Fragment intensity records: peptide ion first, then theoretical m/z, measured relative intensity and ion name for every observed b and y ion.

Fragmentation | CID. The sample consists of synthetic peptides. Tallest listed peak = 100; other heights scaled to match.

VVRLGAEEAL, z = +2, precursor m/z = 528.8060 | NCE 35
199.14: 2 = b2, 203.14: 6 = y2, 332.18: 2 = y3, 355.25: 10 = b3, 363.22: 1 = b7 2+
427.74: 15 = b8 2+, 461.22: 3 = y4, 463.26: 100 = b9 2+, 468.33: 3 = b4, 589.28: 1 = y6
596.39: 6 = b6, 702.37: 8 = y7, 725.43: 10 = b7, 854.47: 18 = b8, 858.47: 8 = y8
925.51: 17 = b9

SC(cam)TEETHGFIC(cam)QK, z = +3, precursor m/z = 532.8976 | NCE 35
248.07: 7 = b2, 445.22: 32 = y7 2+, 495.74: 5 = y8 2+, 560.27: 5 = y9 2+, 624.79: 14 = y10 2+
675.31: 100 = y11 2+, 752.38: 2 = y6, 755.33: 1 = y12 2+

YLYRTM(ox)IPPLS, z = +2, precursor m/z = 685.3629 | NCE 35
219.13: 1 = y2, 277.15: 1 = b2, 316.19: 4 = y3, 413.24: 65 = y4, 440.22: 1 = b3
465.76: 6 = y8 2+, 526.32: 3 = y5, 527.77: 5 = b8 2+, 547.29: 3 = y9 2+, 576.30: 17 = b9 2+
596.32: 9 = b4, 603.83: 2 = y10 2+, 632.84: 100 = b10 2+, 774.41: 2 = y7, 844.40: 3 = b6
930.51: 2 = y8, 957.49: 87 = b7, 1054.54: 2 = b8, 1093.57: 5 = y9, 1151.59: 2 = b9

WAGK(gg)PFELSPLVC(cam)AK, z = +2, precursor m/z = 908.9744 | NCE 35
315.15: 2 = b3, 378.18: 6 = y3, 477.25: 2 = y4, 522.27: 1 = b8 2+, 557.28: 32 = b4
630.84: 2 = y11 2+, 687.39: 12 = y6, 751.91: 8 = y12 2+, 774.42: 13 = y7, 780.42: 9 = y13 2+
801.40: 3 = b6, 815.93: 2 = y14 2+, 887.50: 9 = y8, 930.45: 3 = b7, 1016.54: 5 = y9
1043.53: 7 = b8, 1130.56: 5 = b9, 1163.61: 2 = y10, 1260.67: 100 = y11, 1340.70: 1 = b11
1439.77: 5 = b12

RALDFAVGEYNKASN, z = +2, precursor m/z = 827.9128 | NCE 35
291.13: 1 = y3, 341.23: 5 = b3, 419.22: 8 = y4, 441.70: 1 = y8 2+, 456.26: 71 = b4
533.27: 6 = y5, 603.32: 14 = b5, 618.80: 2 = b11 2+, 657.80: 2 = y12 2+, 674.36: 47 = b6
682.85: 10 = b12 2+, 696.33: 20 = y6, 714.34: 6 = y13 2+, 718.37: 53 = b13 2+, 749.86: 1 = y14 2+
761.89: 70 = b14 2+, 773.43: 100 = b7, 830.45: 4 = b8, 882.40: 21 = y8, 959.49: 62 = b9
981.46: 11 = y9, 1052.50: 5 = y10, 1122.56: 32 = b10, 1199.57: 39 = y11, 1236.60: 33 = b11
1314.60: 4 = y12, 1364.70: 10 = b12, 1427.68: 1 = y13

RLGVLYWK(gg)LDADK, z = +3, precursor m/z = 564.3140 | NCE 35
262.14: 10 = y2, 270.19: 3 = b2, 327.21: 2 = b3, 333.18: 48 = y3, 351.72: 2 = b6 2+
402.22: 15 = y6 2+, 426.28: 20 = b4, 444.76: 8 = b7 2+, 448.20: 40 = y4, 495.26: 81 = y7 2+
539.37: 90 = b5, 576.79: 17 = y8 2+, 622.37: 9 = b9 2+, 633.33: 4 = y9 2+, 679.88: 26 = b10 2+
682.86: 2 = y10 2+, 702.43: 100 = b6, 711.37: 1 = y11 2+, 715.40: 13 = b11 2+, 767.92: 5 = y12 2+
772.91: 17 = b12 2+, 803.43: 50 = y6, 888.51: 34 = b7, 989.51: 20 = y7, 1152.57: 4 = y8

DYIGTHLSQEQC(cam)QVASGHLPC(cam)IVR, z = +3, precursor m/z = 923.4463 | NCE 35
274.19: 1 = y2, 279.10: 2 = b2, 379.22: 2 = y6 2+, 387.27: 3 = y3, 392.18: 2 = b3
400.70: 2 = b7 2+, 447.75: 4 = y7 2+, 476.26: 1 = y8 2+, 508.25: 1 = b9 2+, 519.78: 6 = y9 2+
547.30: 1 = y4, 550.25: 2 = b5, 555.30: 5 = y10 2+, 604.83: 3 = y11 2+, 636.80: 3 = b11 2+
644.35: 100 = y5, 687.31: 15 = b6, 716.81: 9 = b12 2+, 748.88: 10 = y13 2+, 757.44: 29 = y6
780.84: 6 = b13 2+, 800.39: 33 = b7, 812.91: 5 = y14 2+, 830.38: 7 = b14 2+, 865.89: 4 = b15 2+
877.43: 15 = y15 2+, 887.43: 16 = b8, 894.50: 16 = y7, 909.41: 2 = b16 2+, 937.92: 2 = b17 2+
941.46: 7 = y16 2+, 951.52: 22 = y8, 984.97: 70 = y17 2+, 1006.45: 33 = b18 2+, 1015.48: 6 = b9
1038.55: 30 = y9, 1041.51: 39 = y18 2+, 1062.99: 49 = b19 2+, 1109.59: 65 = y10, 1111.52: 4 = b20 2+
1144.53: 10 = b10, 1160.57: 11 = y20 2+, 1189.08: 36 = y21 2+, 1191.53: 5 = b21 2+, 1208.66: 7 = y11
1245.62: 2 = y22 2+, 1248.08: 5 = b22 2+, 1272.59: 9 = b11, 1297.61: 13 = b23 2+, 1327.15: 3 = y23 2+
1336.72: 2 = y12, 1432.62: 2 = b12, 1496.75: 2 = y13, 1560.67: 3 = b13, 1659.74: 6 = b14
1730.78: 4 = b15, 1817.81: 3 = b16, 1874.83: 3 = b17

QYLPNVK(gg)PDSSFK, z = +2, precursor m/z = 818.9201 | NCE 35
292.13: 5 = b2, 381.21: 2 = y3, 405.21: 13 = b3, 468.25: 9 = y4, 502.27: 2 = b4
568.29: 2 = y9 2+, 583.27: 2 = y5, 585.30: 1 = b9 2+, 616.82: 100 = y10 2+, 628.82: 2 = b10 2+
672.33: 3 = b11 2+, 673.36: 22 = y11 2+, 680.33: 50 = y6, 715.38: 5 = b6, 745.87: 12 = b12 2+
754.89: 19 = y12 2+, 922.46: 30 = y7, 957.52: 11 = b7, 1021.53: 4 = y8, 1135.57: 3 = y9
1169.59: 3 = b9, 1232.63: 42 = y10, 1345.71: 5 = y11, 1490.73: 2 = b12, 1508.77: 22 = y12

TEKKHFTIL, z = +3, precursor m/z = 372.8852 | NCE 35
132.10: 9 = y1, 231.10: 3 = b2, 436.73: 2 = b7 2+, 493.30: 100 = y4

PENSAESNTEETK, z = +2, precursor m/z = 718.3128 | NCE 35
227.10: 13 = b2, 248.16: 11 = y2, 341.15: 21 = b3, 377.20: 8 = y3, 428.18: 14 = b4
499.21: 12 = b5, 506.25: 9 = y4, 548.24: 2 = y10 2+, 605.27: 2 = y11 2+, 607.29: 13 = y5
628.26: 32 = b6, 669.79: 4 = y12 2+, 808.37: 82 = y7, 829.33: 4 = b8, 930.38: 2 = b9
937.41: 100 = y8, 1008.45: 59 = y9, 1059.42: 5 = b10, 1095.48: 37 = y10, 1188.47: 16 = b11
1209.52: 91 = y11, 1289.51: 4 = b12, 1338.57: 9 = y12

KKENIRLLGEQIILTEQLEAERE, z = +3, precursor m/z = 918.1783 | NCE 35
304.16: 6 = y2, 433.20: 9 = y3, 498.32: 3 = b8 2+, 500.28: 1 = b4, 504.24: 30 = y4
526.83: 2 = b9 2+, 591.35: 9 = b10 2+, 609.30: 1 = y10 2+, 613.37: 2 = b5, 633.28: 37 = y5
655.38: 29 = b11 2+, 665.85: 2 = y11 2+, 711.92: 85 = b12 2+, 746.37: 31 = y6, 768.47: 87 = b13 2+
769.47: 74 = b6, 786.42: 3 = y13 2+, 825.01: 85 = b14 2+, 850.94: 1 = y14 2+, 874.43: 43 = y7
875.53: 100 = b15 2+, 882.55: 5 = b7, 940.05: 52 = b16 2+, 992.53: 1 = y17 2+, 995.64: 15 = b8
1003.47: 45 = y8, 1004.08: 60 = b17 2+, 1052.66: 7 = b9, 1060.63: 73 = b18 2+, 1070.58: 7 = y18 2+
1104.52: 91 = y9, 1125.15: 77 = b19 2+, 1127.13: 5 = y19 2+, 1160.67: 32 = b20 2+, 1181.70: 6 = b10
1184.15: 14 = y20 2+, 1217.60: 73 = y10, 1225.19: 41 = b21 2+, 1248.67: 30 = y21 2+, 1303.24: 4 = b22 2+
1309.76: 4 = b11, 1312.72: 16 = y22 2+, 1330.68: 34 = y11, 1422.84: 5 = b12, 1443.77: 5 = y12
1535.93: 4 = b13, 1571.83: 2 = y13, 1757.89: 2 = y15